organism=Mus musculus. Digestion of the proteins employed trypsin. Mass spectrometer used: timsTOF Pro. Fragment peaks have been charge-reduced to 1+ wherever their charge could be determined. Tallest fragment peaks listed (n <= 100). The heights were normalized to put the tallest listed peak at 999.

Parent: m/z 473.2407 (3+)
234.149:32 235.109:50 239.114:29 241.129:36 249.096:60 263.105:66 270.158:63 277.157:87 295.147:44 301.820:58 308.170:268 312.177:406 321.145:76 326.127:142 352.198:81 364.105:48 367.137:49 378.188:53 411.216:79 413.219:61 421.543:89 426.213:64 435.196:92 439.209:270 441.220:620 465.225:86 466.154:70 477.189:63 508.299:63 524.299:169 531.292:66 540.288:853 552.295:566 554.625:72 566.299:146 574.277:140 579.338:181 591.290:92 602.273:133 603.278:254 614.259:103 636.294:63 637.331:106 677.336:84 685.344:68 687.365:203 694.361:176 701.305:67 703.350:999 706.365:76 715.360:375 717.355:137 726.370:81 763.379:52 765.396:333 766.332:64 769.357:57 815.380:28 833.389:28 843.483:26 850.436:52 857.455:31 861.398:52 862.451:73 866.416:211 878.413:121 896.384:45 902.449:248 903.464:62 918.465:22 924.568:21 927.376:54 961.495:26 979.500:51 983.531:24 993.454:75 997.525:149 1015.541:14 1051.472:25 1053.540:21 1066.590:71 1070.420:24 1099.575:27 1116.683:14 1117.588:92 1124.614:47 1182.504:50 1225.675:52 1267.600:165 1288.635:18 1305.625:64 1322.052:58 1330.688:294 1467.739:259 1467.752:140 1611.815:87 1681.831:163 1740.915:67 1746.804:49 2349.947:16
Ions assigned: 312.177 y2; 441.220 y3; 540.288 y4; 703.350 y5; 866.416 y6; 979.500 y7; 308.170 b3; 439.209 b4; 552.295 b5; 715.360 b6; 878.413 b7; 295.147 y2-NH3; 685.344 y5-H2O; 961.495 y7-H2O; 411.216 a4; 524.299 a5; 687.365 a6; 277.157 internal LY; 326.127 internal HGM
Top candidate: IHGMLYYVEHR
Conf.: very high
Theoretical neutral mass: 1416.6972 Da
Bond coverage: 7 of 10
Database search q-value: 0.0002
Organism: Mus musculus
Measured neutral mass: 1416.700 Da
Stretches of unproven order: I1-G3, H10-R11